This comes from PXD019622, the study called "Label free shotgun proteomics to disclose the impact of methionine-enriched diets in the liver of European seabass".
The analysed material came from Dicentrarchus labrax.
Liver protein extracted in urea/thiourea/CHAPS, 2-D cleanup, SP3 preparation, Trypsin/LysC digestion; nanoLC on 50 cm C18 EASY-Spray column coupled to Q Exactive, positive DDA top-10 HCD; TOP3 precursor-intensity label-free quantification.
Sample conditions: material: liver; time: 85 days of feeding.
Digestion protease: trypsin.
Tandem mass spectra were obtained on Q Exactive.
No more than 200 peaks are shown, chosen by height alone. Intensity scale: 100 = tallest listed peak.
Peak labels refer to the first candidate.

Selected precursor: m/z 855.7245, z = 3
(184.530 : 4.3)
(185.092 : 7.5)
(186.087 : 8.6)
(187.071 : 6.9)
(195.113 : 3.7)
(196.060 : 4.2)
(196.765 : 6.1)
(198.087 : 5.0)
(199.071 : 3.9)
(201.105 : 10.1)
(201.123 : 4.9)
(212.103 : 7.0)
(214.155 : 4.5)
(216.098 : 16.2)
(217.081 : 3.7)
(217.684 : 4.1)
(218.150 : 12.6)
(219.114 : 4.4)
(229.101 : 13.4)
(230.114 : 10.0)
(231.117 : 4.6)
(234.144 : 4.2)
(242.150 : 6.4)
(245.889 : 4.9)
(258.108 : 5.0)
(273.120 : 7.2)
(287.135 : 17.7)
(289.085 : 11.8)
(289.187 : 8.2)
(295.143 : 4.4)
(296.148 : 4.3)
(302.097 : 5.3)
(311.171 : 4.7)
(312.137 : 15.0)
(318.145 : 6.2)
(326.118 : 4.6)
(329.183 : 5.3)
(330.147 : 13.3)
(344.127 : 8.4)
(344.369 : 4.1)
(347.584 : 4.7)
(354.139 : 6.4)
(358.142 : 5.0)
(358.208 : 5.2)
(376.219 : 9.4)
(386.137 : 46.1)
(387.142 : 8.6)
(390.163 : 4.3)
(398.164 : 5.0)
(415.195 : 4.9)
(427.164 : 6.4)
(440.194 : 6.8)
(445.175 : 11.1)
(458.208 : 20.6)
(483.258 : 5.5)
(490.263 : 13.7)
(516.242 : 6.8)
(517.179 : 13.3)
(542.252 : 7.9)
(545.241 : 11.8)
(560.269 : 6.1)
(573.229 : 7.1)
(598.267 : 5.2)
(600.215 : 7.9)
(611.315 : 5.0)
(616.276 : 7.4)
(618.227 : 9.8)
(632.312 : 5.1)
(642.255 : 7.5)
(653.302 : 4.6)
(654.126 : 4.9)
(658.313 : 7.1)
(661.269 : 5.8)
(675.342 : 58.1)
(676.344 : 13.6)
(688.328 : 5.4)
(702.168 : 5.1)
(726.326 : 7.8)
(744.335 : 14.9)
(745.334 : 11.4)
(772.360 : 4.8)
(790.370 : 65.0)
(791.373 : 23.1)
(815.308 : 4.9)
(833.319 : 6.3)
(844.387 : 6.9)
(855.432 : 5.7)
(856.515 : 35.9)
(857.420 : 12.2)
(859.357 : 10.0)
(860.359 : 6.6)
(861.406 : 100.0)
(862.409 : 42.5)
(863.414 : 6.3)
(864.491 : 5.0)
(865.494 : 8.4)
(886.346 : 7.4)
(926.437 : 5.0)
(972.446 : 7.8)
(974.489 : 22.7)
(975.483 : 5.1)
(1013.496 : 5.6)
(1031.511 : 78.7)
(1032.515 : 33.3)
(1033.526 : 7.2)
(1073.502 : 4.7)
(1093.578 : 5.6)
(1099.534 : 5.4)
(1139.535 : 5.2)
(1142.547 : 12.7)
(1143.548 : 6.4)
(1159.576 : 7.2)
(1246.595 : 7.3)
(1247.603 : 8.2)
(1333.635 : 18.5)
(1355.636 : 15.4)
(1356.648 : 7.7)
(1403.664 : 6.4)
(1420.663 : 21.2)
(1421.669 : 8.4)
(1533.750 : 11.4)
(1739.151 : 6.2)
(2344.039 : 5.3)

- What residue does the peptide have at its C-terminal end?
  Lysine, i.e. K.

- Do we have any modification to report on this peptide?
  Yes, report acetylation on the N-terminus.

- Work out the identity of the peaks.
  y2 +AK	218.150
y3 +A	289.187
y4 +S	376.219
y5 +N	490.263
y7 +GQ	675.342
y8 +D	790.370
y9 +A	861.406
y10 +L	974.489
y11 +G	1031.511
y12 +Q	1159.576
y13 +S	1246.595
y14 +S	1333.635
y15 +S	1420.663
y16 +I	1533.750
b2 +[+42.0106]-MD	289.085
b3 +P	386.137
b4 +M	517.179
b5 +T	618.227
b7 +QS	833.319
y2-17	201.123
y4-18	358.208
y7-17	658.313
y8-18	772.360
y9-17	844.387
y11-18	1013.496
y12-17	1142.547
b5-18	600.215
b7-18	815.308
b8-18	886.346
a3	358.142
internal-QG	186.087
internal-AD	187.071
internal-QS-18	198.087
internal-PM-28	201.105
internal-TQ-18	212.103
internal-QI-28	214.155
internal-QS	216.098
internal-PM	229.101
internal-TQ	230.114
internal-QI	242.150
internal-SQG	273.120
internal-QSA	287.135
internal-QIS-18	311.171
internal-PMT-18	312.137
internal-QIS	329.183
internal-PMT	330.147
internal-DPM	344.127
internal-SSSQ	390.163
internal-QSAQ	415.195
internal-DPMT	445.175
internal-PMTQ	458.208
internal-PMTQS	545.241
internal-PMTQSA	616.276
b3 isotope	387.142
y7 isotope	676.344
y8 isotope	791.373
y9 isotope	862.409
y9 2nd isotope	863.414
y11 isotope	1032.515
y11 2nd isotope	1033.526
y12-17 isotope	1143.548
y13 isotope	1247.603
y15 isotope	1421.669

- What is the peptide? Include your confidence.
  [+42.0106]-MDPMTQSAQISSSQGLADGQNSAAK
P(correct): 0.99

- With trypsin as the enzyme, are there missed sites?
  No site was missed.

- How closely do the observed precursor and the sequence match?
  Since the calculated m/z is 855.7234, the error works out to +1.3 ppm.

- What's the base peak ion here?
  The signal at m/z 861.406 corresponds to y9, namely the last 9 residues (ADGQNSAAK), charge 1+.

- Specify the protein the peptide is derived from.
  Reticulon (rtn3, A0A8P4G0V0), residues 1 to 25.